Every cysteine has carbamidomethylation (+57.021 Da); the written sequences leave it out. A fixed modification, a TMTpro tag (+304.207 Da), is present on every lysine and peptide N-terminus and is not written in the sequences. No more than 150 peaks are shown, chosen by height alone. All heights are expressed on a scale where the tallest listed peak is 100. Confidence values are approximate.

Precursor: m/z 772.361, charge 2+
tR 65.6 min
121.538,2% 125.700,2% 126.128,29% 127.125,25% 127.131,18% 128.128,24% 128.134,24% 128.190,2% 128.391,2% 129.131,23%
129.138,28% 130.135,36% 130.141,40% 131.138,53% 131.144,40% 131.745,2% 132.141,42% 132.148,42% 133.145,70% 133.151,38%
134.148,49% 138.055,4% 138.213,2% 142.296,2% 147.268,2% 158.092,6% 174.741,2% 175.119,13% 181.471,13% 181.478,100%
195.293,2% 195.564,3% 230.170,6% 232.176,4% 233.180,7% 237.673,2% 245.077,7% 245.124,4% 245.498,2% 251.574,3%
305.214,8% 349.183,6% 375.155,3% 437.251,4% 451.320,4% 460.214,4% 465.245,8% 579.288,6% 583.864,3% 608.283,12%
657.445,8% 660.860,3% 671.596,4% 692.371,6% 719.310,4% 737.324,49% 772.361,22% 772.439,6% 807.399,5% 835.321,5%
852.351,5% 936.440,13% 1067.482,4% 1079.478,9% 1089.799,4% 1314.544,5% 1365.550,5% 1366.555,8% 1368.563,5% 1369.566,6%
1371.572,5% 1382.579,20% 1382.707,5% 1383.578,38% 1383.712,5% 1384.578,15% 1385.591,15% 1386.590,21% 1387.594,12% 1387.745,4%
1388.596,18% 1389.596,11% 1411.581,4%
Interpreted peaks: 126.13 [tag reporter], 127.13 [tag reporter], 127.13 [tag reporter], 128.13 [tag reporter], 128.13 [tag reporter], 129.13 [tag reporter], 129.14 [tag reporter], 130.14 [tag reporter], 130.14 [tag reporter], 131.14 [tag reporter], 131.14 [tag reporter], 132.14 [tag reporter], 132.15 [tag reporter], 133.15 [tag reporter], 133.15 [tag reporter], 134.15 [tag reporter], 158.09 [y1-NH3], 175.12 [y1], 245.12 [y2-NH3], 305.21 [cleaved tag], 349.18 [y3], 437.25 [a1], 460.21 [y4-NH3], 465.25 [b1], 579.29 [b3], 608.28 [y5], 692.37 [b4], 719.31 [y6-H2O], 737.32 [y6], 772.36 [precursor++], 807.40 [b5], 835.32 [y7-NH3], 852.35 [y7], 936.44 [b6], 1067.48 [b7], 1079.48 [y10]
Proposed sequence: CGGIDEMQSSR (99%)
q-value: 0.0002; Neutral mass: 1542.707 Da

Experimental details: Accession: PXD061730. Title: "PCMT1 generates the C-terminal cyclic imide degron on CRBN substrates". Species listed for the study: Homo sapiens and Mus musculus. Enzyme: trypsin. Instrument used: Orbitrap Eclipse. Fragmentation used: HCD.